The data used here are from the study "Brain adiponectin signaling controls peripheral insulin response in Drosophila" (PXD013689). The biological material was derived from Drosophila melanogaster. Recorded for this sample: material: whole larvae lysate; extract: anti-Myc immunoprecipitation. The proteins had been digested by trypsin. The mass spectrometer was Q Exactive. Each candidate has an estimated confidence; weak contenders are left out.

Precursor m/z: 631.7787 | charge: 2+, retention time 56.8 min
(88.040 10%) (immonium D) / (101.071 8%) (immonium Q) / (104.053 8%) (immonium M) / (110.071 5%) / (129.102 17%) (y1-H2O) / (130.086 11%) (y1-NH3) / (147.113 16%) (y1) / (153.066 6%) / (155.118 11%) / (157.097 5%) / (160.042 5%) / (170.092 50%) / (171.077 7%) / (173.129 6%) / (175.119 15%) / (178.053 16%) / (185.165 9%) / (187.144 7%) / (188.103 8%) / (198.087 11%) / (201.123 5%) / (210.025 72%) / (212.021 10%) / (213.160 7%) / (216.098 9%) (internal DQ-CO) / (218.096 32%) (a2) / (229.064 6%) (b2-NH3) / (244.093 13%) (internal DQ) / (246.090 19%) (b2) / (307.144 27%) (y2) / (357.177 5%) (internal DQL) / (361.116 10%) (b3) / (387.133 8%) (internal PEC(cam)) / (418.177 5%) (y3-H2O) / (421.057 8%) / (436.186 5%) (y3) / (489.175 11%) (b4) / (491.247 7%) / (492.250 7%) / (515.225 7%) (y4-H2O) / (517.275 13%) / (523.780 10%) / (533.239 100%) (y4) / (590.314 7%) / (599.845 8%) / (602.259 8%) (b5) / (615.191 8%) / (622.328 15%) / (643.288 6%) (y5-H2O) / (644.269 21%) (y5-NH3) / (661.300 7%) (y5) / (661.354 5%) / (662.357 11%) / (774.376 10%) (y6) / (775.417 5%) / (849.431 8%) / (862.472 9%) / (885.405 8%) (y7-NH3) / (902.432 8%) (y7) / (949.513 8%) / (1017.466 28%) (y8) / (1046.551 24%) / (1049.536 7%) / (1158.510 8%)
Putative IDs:
* NMDQLQPEC(cam)K | secure
Modified residues: carbamidomethylation on C9
Monoisotopic mass: 1261.5431 Da
Precursor error: -0.2 ppm
From protein: Golgi complex-localized glycoprotein 1, isoform B (Glg1, M9PIG4)
Observed mass: 1261.543 Da
Residues whose order the peaks leave open: N1-M2